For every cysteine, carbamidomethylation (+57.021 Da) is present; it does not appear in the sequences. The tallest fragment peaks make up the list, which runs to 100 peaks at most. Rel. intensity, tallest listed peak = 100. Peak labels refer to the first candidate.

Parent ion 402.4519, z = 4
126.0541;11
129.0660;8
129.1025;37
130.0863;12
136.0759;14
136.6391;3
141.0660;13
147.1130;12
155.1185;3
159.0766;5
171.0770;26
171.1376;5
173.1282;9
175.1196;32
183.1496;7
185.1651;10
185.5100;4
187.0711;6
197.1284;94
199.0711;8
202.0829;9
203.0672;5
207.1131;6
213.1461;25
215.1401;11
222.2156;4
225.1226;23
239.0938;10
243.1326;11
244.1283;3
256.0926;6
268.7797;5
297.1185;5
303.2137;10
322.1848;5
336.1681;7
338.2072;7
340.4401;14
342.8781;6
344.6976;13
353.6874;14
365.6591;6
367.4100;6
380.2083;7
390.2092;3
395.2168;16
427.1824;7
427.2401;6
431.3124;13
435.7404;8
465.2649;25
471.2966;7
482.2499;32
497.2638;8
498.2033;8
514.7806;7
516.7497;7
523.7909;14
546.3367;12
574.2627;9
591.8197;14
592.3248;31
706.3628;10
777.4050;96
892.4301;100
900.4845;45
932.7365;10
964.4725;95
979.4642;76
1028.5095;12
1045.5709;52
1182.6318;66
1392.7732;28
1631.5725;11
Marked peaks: y1 = 175.1196; y2 = 303.2137; y3 = 431.3124; y4 = 546.3367; y5 = 706.3628; y5^2 = 353.6874; y6 = 777.4050; y7 = 892.4301; y8 = 979.4642; b2 = 243.1326; y9-H2O^2 = 516.7497; y10-NH3^2 = 574.2627; b2-H2O = 225.1226; b3-H2O = 338.2072; a2 = 215.1401
First choice: ELISNASDACDKKR [0.99]
PTMs: only the fixed ones
Calculated monoisotopic mass: 1605.7781 Da
Precursor error: +0.3 ppm
Matched intensity: 32%
Cleavages seen: 9 of 13
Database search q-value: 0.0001
Taxon: Plasmodium falciparum
Precursor neutral mass: 1605.778 Da
Order not fixed by the main ion series: E1-L2, I3-A6

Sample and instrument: Sample organism: Plasmodium falciparum 3D7. The study tests how inhibiting N-myristoyltransferase with IMP-1002 during schizogony affects protein myristoylation in synchronized blood-stage Plasmodium falciparum. Parasites were metabolically labelled with the myristic acid analogue YnMyr for 11 hours (34 to 45 hours post-invasion) in the presence of IMP-1002 or DMSO. Labelled proteins were click-tagged, enriched on neutravidin and quantified label-free, with 3 biological replicates each injected 3 times. Recorded for this sample: strain: 3D7; material: schizont-stage parasites (saponin-lysed infected erythrocytes); treatment: vehicle (DMSO); time: 11 hours labelling, 34 to 45 hours post-invasion; medium: RPMI 1640 with Albumax II; extract: YnMyr-labelled proteins, neutravidin enriched. The proteins underwent trypsin digestion. MS/MS acquired on Q Exactive.